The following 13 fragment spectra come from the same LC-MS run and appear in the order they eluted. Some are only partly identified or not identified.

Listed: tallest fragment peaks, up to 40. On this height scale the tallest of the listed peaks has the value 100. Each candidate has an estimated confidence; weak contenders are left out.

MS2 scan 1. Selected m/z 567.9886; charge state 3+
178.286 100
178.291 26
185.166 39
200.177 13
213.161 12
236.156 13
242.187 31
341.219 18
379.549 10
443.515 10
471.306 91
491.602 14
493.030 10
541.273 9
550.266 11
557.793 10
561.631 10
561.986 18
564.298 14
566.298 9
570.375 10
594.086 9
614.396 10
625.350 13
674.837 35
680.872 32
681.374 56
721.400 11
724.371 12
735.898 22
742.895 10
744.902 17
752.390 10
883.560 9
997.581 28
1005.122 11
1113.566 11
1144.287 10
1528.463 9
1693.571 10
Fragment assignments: nothing assigned
Candidates, best first: no peptide assigned
Observed mass: 1700.944 Da

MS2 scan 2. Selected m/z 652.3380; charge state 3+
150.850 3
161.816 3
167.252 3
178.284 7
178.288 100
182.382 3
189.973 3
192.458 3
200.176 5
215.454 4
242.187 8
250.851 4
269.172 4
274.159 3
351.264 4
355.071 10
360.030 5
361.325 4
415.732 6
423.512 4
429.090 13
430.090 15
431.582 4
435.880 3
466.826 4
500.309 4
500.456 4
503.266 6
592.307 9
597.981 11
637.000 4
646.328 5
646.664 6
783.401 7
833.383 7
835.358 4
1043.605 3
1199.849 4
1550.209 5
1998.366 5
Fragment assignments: nothing assigned
Candidates, best first: no reliable match
Observed mass: 1953.992 Da

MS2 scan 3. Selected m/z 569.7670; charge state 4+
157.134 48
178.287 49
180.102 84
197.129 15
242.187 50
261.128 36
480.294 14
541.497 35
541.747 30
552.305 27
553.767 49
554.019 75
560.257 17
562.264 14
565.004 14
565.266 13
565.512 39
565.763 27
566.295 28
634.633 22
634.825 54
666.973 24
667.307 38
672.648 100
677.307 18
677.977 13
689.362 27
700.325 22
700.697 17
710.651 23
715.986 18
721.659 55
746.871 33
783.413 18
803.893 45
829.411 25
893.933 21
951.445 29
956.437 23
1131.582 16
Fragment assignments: 552.305 is y4; 689.362 is y5; 1131.582 is y10; 566.295 is y10(2+); 634.825 is y11(2+); 829.411 is y14(2+); 893.933 is y15(2+); 951.445 is y16(2+); 634.633 is y16(3+); 672.648 is y17(3+); 721.659 is y18(3+); 541.497 is y18(4+); 261.128 is b2; 710.651 is b18(3+); 197.129 is b2-CH4SO; 553.767 is precursor-CH4SO(4+); 565.266 is precursor-H2O(4+); 565.512 is precursor-NH3(4+); 541.747 is y18(4+) isotope; 554.019 is precursor-CH4SO(4+) isotope; 565.763 is precursor-NH3(4+) isotope
Candidates, best first:
- IM(ox)NDENFQHGGTNIHYLEK, 99%
Elemental formula: C98H146N28O33S
Mass error: +2.7 ppm
Observed mass: 2275.039 Da

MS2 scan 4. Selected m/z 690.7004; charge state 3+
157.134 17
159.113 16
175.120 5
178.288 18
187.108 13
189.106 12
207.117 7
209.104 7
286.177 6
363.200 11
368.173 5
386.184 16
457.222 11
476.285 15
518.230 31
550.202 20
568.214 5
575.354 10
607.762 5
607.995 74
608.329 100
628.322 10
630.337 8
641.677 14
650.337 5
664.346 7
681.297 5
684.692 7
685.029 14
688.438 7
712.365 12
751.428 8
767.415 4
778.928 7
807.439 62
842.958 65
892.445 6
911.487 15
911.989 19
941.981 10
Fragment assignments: 175.120 is y1; 778.928 is y13(2+); 807.439 is y14(2+); 842.958 is y15(2+); 911.487 is y16(2+); 607.995 is y16(3+); 641.677 is y17(3+); 386.184 is b3; 457.222 is b4; 368.173 is b3-H2O; 684.692 is precursor-H2O(3+); 685.029 is precursor-NH3(3+); 608.329 is y16(3+) isotope; 911.989 is y16(2+) isotope
Candidates, best first:
- FTHAGSYTTTITRPTLFR, 90%
Elemental formula: C94H144N26O27
Mass error: +4.8 ppm
Observed mass: 2069.079 Da

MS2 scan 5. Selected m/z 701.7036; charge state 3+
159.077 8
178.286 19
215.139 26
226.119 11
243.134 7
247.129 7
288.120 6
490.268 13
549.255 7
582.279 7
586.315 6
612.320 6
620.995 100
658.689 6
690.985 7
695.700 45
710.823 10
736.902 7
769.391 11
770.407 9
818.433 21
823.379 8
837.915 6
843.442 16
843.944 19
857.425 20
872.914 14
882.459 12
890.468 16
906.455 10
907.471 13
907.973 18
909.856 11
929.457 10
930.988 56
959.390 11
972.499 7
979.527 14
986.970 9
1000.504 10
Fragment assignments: 769.391 is y7; 979.527 is y9; 490.268 is y9(2+); 736.902 is y13(2+); 818.433 is y14(2+); 930.988 is y16(2+); 620.995 is y16(3+); 658.689 is y17(3+); 243.134 is b2; 215.139 is a2; 695.700 is precursor-H2O(3+); 226.119 is internal-AGP
Candidates, best first:
- ELPQYIKDHPIYYAGPAK, 90%
Elemental formula: C100H147N23O27
Mass error: +2.5 ppm
Observed mass: 2102.089 Da

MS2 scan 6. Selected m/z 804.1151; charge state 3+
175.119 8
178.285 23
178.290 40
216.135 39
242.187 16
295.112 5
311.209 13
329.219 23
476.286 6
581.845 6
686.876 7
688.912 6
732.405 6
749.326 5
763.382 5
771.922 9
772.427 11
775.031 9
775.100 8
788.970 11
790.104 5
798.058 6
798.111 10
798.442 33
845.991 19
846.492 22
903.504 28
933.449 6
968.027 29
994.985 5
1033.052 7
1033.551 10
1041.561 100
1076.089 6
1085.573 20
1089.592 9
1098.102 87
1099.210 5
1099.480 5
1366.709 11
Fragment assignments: 175.119 is y1; 581.845 is y10(2+); 688.912 is y12(2+); 788.970 is y14(2+); 845.991 is y15(2+); 903.504 is y16(2+); 968.027 is y17(2+); 1041.561 is y18(2+); 1098.102 is y19(2+); 732.405 is y19(3+); 775.100 is y20(3+); 216.135 is b2; 329.219 is b3; 476.286 is b4; 1033.052 is y18-NH3(2+); 1089.592 is y19-NH3(2+); 311.209 is b3-H2O; 763.382 is b14-H2O(2+); 798.111 is precursor-H2O(3+); 798.442 is precursor-NH3(3+); 242.187 is internal-KI; 846.492 is y15(2+) isotope; 1033.551 is y18-NH3(2+) isotope
Candidates, best first:
- SKIFEDNSLTIGHTPLVRLNR, 90%
Elemental formula: C106H176N32O32
Mass error: +4.4 ppm
Observed mass: 2409.323 Da

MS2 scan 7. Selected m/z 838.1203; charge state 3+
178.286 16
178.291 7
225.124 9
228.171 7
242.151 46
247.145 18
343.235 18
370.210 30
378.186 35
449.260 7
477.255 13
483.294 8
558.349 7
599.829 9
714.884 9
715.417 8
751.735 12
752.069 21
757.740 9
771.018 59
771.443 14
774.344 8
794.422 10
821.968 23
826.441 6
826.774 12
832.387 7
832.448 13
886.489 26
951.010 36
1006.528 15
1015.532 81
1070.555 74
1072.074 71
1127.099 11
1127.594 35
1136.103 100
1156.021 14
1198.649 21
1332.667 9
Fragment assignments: 558.349 is y4; 771.443 is y13(2+); 821.968 is y14(2+); 886.489 is y15(2+); 951.010 is y16(2+); 1015.532 is y17(2+); 1072.074 is y18(2+); 1136.103 is y19(2+); 757.740 is y19(3+); 242.151 is b2; 370.210 is b3; 483.294 is b4; 1006.528 is y17-H2O(2+); 1127.099 is y19-H2O(2+); 1127.594 is y19-NH3(2+); 225.124 is b2-NH3; 832.448 is precursor-NH3(3+); 228.171 is internal-VK
Candidates, best first:
- LQQIEEETGLTIEQVKDINRR, 90%
Elemental formula: C106H182N32O38
Mass error: +3.9 ppm
Observed mass: 2511.339 Da

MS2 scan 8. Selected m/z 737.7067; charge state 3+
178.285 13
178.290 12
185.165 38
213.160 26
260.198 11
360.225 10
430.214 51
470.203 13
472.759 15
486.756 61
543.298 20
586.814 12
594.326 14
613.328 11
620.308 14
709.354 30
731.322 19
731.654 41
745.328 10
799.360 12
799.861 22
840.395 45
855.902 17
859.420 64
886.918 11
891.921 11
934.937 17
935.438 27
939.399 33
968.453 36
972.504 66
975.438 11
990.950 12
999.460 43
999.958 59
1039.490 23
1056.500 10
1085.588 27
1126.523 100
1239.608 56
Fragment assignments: 360.225 is y4; 594.326 is y6; 709.354 is y7; 840.395 is y8; 968.453 is y9; 1039.490 is y10; 1126.523 is y11; 1239.608 is y12; 620.308 is y12(2+); 859.420 is b7; 430.214 is b7(2+); 972.504 is b8; 486.756 is b8(2+); 1085.588 is b9; 543.298 is b9(2+); 586.814 is b10(2+); 613.328 is b5-H2O
Candidates, best first:
- RFNVNNNIISAQMDYAGGVK, 90%
Elemental formula: C95H151N29O30S
Mass error: +3.6 ppm
Observed mass: 2210.098 Da

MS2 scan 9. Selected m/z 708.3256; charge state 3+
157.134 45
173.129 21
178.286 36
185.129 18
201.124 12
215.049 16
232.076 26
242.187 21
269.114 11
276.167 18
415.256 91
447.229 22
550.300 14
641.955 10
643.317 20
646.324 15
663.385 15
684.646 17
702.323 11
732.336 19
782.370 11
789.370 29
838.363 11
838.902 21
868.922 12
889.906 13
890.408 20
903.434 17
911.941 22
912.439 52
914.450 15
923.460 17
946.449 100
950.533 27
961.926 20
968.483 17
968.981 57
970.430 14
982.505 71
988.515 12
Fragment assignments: 276.167 is y2; 970.430 is y8; 789.370 is y13(2+); 838.902 is y14(2+); 946.449 is y16(2+); 684.646 is y17(3+); 232.076 is b2; 914.450 is y16-CH4SO(2+); 702.323 is precursor-H2O(3+)
Candidates, best first:
- AC(cam)SQVDELHIIM(ox)GFDDTR, 90%
Elemental formula: C88H139N25O32S2
Mass error: +4.2 ppm
Observed mass: 2121.955 Da

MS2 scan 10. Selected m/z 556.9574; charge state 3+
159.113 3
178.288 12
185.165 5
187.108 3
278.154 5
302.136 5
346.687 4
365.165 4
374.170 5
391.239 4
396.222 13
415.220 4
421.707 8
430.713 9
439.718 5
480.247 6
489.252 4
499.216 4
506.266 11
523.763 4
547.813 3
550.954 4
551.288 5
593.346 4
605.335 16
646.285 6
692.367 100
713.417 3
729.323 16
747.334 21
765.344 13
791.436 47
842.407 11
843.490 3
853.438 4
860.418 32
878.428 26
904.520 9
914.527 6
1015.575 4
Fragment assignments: 278.154 is y2; 391.239 is y3; 506.266 is y4; 605.335 is y5; 692.367 is y6; 346.687 is y6(2+); 791.436 is y7; 396.222 is y7(2+); 904.520 is y8; 765.344 is b7; 878.428 is b8; 439.718 is b8(2+); 489.252 is b9(2+); 499.216 is b5-H2O; 646.285 is b6-H2O; 747.334 is b7-H2O; 374.170 is b7-H2O(2+); 860.418 is b8-H2O; 430.713 is b8-H2O(2+); 480.247 is b9-H2O(2+); 523.763 is b10-H2O(2+); 550.954 is precursor-H2O(3+); 159.113 is internal-VS-CO; 187.108 is internal-VS; 302.136 is internal-SVD; 415.220 is internal-SVDL; 551.288 is precursor-H2O(3+) isotope
Candidates, best first:
- ESGKDFTLVSVDLMK, 99%
Elemental formula: C73H121N17O25S
Mass error: +3.8 ppm
Observed mass: 1667.850 Da

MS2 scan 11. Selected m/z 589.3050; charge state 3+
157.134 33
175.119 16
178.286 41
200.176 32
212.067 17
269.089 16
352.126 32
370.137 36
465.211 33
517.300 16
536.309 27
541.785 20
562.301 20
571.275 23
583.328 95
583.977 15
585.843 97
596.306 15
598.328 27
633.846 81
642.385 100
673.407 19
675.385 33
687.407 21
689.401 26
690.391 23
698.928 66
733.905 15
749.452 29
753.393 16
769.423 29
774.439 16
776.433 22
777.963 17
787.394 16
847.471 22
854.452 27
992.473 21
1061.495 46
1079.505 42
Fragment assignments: 517.300 is y4; 687.407 is y6; 774.439 is y7; 562.301 is b5; 675.385 is b6; 992.473 is b9; 1079.505 is b10; 1061.495 is b10-H2O
Candidates, best first:
- (pyro)-QLTHVLSDDSVAEQLK, 90%
Elemental formula: C76H124N20O28
Mass error: +2.1 ppm
Observed mass: 1764.893 Da

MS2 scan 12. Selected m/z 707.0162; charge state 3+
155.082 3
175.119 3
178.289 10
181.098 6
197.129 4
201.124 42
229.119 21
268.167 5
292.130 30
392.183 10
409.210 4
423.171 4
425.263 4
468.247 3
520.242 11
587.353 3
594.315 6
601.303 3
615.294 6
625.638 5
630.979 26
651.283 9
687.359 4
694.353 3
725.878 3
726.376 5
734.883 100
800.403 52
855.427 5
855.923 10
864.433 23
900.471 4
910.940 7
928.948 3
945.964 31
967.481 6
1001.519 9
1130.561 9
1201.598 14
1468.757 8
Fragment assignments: 175.119 is y1; 425.263 is y3; 687.359 is y5; 900.471 is y7; 1001.519 is y8; 1130.561 is y9; 1201.598 is y10; 601.303 is y10(2+); 1468.757 is y13; 734.883 is y13(2+); 800.403 is y14(2+); 864.433 is y15(2+); 945.964 is y16(2+); 630.979 is y16(3+); 229.119 is b2; 392.183 is b3; 520.242 is b4; 651.283 is b5; 725.878 is y13-H2O(2+); 726.376 is y13-NH3(2+); 855.427 is y15-H2O(2+); 855.923 is y15-NH3(2+); 201.124 is a2; 155.082 is internal-PG; 268.167 is internal-PGI; 292.130 is internal-YQ; 423.171 is internal-YQM; 468.247 is internal-PGIAE
Candidates, best first:
- DIYQMPGIAETVNFDHIR, 99%
Elemental formula: C94H143N25O29S
Mass error: +3.0 ppm
Observed mass: 2118.027 Da

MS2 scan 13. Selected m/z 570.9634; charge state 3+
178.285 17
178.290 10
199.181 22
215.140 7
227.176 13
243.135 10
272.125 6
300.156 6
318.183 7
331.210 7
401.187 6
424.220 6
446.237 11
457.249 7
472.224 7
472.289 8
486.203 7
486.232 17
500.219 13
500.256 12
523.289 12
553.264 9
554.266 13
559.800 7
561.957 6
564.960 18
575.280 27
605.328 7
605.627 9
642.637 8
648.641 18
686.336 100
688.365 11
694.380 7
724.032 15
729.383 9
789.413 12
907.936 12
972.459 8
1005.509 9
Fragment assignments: 331.210 is y3; 446.237 is y4; 575.280 is y5; 688.365 is y6; 789.413 is y7; 318.183 is b3; 1005.509 is b10-H2O; 564.960 is precursor-H2O(3+); 272.125 is internal-EAA
Candidates, best first:
- FGLLGYEAATLEDVGR, 90%
Elemental formula: C77H119N19O25
Mass error: +3.5 ppm
Observed mass: 1709.868 Da

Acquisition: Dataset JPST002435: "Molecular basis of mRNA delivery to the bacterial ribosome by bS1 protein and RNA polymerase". Derived from Escherichia coli. The study examines how the 30S ribosomal subunit is recruited to mRNAs by ribosomal protein bS1 and RNA polymerase, combining cryo-EM, single-molecule fluorescence and whole-cell cross-linking mass spectrometry. These runs are peptide size-exclusion fractions of one cross-linked E. coli sample enriched by RNA polymerase (RpoB) pull-down, each injected once or twice. Sample conditions: fraction: peptide SEC fraction 9. Proteolytic enzyme: trypsin. The instrument in this experiment was Orbitrap Fusion Lumos; ions were fragmented by HCD.